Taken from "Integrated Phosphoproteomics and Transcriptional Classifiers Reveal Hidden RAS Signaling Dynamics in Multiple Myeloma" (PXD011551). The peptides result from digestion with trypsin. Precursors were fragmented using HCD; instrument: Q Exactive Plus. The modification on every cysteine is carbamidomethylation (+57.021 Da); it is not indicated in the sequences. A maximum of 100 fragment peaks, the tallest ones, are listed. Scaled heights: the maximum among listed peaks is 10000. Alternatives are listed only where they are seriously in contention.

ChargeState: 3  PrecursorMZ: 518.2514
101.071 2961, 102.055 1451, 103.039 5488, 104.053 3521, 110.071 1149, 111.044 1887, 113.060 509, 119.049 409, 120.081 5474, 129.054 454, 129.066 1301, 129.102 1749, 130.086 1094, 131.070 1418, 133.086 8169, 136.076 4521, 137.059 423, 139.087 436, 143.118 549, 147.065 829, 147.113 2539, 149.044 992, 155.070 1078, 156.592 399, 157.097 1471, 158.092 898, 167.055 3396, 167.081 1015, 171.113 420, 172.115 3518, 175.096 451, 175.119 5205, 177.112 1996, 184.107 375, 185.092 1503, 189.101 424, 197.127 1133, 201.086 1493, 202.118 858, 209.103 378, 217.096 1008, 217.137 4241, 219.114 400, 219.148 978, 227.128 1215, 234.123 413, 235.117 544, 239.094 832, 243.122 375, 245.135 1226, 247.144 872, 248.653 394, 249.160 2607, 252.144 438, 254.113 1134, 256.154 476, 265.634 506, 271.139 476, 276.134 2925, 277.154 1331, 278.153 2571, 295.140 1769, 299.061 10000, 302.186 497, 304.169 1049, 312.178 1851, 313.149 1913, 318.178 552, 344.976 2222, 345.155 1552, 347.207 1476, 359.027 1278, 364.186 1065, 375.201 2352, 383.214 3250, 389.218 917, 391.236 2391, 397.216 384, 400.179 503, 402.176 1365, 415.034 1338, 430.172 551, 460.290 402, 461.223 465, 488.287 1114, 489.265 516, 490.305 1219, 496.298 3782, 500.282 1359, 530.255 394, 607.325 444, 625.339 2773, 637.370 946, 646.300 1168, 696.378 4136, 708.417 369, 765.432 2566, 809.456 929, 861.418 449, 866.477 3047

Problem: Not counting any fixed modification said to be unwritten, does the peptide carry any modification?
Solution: Yes, the peptide is modified: phosphorylation on S3.

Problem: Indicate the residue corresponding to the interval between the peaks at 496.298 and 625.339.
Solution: Between the peaks lies a gap of 129.041, matching glutamate (E), for which the residue mass is 129.043.

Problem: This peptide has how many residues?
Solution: Length: 13 residues.

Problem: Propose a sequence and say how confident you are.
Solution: MLS(ph)FQGLAELAHR
Est. probability: 0.99

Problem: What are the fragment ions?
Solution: 175.119 y1; 312.178 y2; 156.592 y2++; 383.214 y3; 496.298 y4; 248.653 y4++; 625.339 y5; 696.378 y6; 809.456 y7; 866.477 y8; 158.092 y1-NH3; 607.325 y5-H2O; 304.169 y5-H2O++; 489.265 y9-NH3++; 461.223 b4-H3PO4; 646.300 b6-H3PO4; 217.137 a2; 101.071 imm Q; 102.055 imm E; 104.053 imm M; 110.071 imm H; 120.081 imm F
Likely co-fragmented peptide: LYSPSQIGAFVLMK, charge 3, m/z 518.62; its peaks: 147.113 y1; 277.154 b2; 278.153 y2; 364.186 b3; 391.236 y3; 490.305 y4; 637.370 y5; 765.432 y7